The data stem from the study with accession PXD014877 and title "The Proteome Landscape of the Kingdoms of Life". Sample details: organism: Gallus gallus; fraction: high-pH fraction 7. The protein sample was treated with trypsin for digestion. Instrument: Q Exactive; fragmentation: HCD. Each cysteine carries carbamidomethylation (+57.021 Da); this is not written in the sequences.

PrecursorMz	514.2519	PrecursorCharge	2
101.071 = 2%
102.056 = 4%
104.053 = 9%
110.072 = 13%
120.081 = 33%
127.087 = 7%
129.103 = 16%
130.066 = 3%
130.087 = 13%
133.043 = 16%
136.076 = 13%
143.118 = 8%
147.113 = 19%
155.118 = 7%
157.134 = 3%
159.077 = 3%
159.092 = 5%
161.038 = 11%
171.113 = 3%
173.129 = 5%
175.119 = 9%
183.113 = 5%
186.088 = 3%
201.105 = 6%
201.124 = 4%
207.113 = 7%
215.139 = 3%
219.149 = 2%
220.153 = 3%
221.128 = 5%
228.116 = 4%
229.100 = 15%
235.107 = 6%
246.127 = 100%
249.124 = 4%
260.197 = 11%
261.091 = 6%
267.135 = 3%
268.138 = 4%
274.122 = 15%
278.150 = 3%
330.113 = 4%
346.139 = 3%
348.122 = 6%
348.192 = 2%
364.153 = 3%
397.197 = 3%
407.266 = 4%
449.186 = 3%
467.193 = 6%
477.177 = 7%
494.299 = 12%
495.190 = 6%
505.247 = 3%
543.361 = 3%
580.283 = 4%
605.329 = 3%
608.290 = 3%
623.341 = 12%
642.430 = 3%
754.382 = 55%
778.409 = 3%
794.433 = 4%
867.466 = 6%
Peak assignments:
y1 +K 147.113
y2 +I 260.197
y3 +F 407.266
y4 +S 494.299
y5 +E 623.341
y6 +M 754.382
y7 +I 867.466
b2 +CI 274.122
y1-H2O 129.103
y1-NH3 130.087
y5-H2O 605.329
a1 133.043
a2 246.127
precursor-H2O^2+ 505.247
internal SF-CO 207.113
internal SF 235.107
internal ME 261.091
internal MES-H2O 330.113
internal ESF-H2O 346.139
internal MES 348.122
internal SFI 348.192
internal ESF 364.153
internal MESF 495.190
imm(E) 102.056
imm(M) 104.053
imm(F) 120.081
ID: CIMESFIK
ID confidence: secure
Modified residues: only the fixed ones
Calculated mass: 1026.4878 Da
Precursor error: +1.4 ppm
Cleavages seen: 7 of 7
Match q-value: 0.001
Protein: VPS35 endosomal protein-sorting factor-like (C16orf62, A0A8V0YX79)
Location: 604-611
Protein's organism: Gallus gallus
Residues the ladder does not order: none